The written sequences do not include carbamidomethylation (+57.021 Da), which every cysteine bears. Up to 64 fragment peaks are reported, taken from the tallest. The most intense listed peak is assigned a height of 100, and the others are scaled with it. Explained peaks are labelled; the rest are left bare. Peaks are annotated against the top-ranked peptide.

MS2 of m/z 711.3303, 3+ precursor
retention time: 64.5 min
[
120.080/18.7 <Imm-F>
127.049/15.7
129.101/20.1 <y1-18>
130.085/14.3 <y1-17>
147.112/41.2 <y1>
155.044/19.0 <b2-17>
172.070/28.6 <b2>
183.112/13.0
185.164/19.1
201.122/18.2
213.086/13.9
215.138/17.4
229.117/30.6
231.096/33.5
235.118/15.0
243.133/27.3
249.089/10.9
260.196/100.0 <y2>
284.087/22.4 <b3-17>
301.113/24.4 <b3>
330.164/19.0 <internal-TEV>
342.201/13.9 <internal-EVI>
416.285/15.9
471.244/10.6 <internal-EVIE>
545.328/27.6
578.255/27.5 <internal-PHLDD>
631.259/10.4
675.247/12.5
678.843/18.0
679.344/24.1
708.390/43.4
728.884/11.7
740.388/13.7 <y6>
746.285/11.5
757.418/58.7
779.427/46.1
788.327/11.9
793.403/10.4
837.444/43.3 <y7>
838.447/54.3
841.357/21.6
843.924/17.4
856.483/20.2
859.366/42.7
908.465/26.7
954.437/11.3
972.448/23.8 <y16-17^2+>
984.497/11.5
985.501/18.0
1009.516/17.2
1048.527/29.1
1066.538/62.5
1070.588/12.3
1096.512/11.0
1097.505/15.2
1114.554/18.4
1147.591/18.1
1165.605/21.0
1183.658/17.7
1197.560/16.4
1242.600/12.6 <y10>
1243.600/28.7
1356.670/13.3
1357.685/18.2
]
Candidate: GNEM[+15.9949]TEVIEEFPHLDDIK
Certainty: fairly high
Modifications: oxidation on M4 | Calculated monoisotopic mass: 2130.9780 Da | Precursor error: -4.2 ppm | Cleavages seen: 7 of 17 | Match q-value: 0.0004 | Protein: A-type ATP synthase subunit A (atpA, Q6LYE7) | Organism: Methanococcus maripaludis | Residues whose order the peaks leave open: G1-N2, M4-I8, E9-F11, H13-D16

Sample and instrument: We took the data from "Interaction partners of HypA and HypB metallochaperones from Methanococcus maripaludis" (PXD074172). The sample was taken from Methanococcus maripaludis. Recorded for this sample: material: Strep-Tactin affinity-purified protein complexes. Protease: trypsin. Acquired on Orbitrap Fusion Lumos.